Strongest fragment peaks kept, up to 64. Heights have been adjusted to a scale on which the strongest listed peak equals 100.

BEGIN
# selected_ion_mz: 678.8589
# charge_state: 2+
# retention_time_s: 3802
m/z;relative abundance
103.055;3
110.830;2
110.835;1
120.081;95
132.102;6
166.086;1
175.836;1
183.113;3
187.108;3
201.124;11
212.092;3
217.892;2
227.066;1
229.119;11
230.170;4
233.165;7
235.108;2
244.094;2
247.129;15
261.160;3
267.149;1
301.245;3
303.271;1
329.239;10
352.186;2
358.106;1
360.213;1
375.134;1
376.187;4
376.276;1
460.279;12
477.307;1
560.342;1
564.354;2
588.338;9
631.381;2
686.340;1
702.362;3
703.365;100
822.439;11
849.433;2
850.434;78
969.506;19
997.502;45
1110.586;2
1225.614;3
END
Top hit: [TMT6plex]-VMQDFFIDL (confident)
Mods: a TMT 6/10/11-plex tag on the N-terminus
Chemical formula: C61[13C]4H98N11[15N]O17S
Matched intensity: 90%
Backbone bonds with an ion: 8 of 8
Neutral mass: 1355.703 Da
Termini: one end was not made by the enzyme
Labelled peaks:
703.37,b4
120.08,imm(F)
850.43,b5
997.50,b6
969.51,a6
247.13,y2
460.28,b2
822.44,a5
229.12,y2-H2O
329.24,b1
588.34,b3
233.17,FI-CO internal
132.10,y1
230.17,whole tag
376.19,FID internal
1225.61,b8
301.25,a1
261.16,FI internal
244.09,QD internal
1110.59,b7
686.34,b4-NH3
360.21,y3
560.34,a3
375.13,MQD internal

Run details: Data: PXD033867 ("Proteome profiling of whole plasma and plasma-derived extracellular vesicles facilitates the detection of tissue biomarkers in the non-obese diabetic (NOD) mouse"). The specimen is from Mus musculus. Plasma from pre-diabetic NOD mice (a type 1 diabetes model) was profiled as whole depleted plasma and as plasma-derived extracellular vesicle fractions. The aim was to test whether parallel analysis increases proteome depth and helps find tissue-enriched proteins. Sample conditions: strain: NOD; fraction: HiRIEF fraction 02. The peptides result from digestion with trypsin. Mass spectrometer: Q Exactive HF. Fragmentation method: HCD.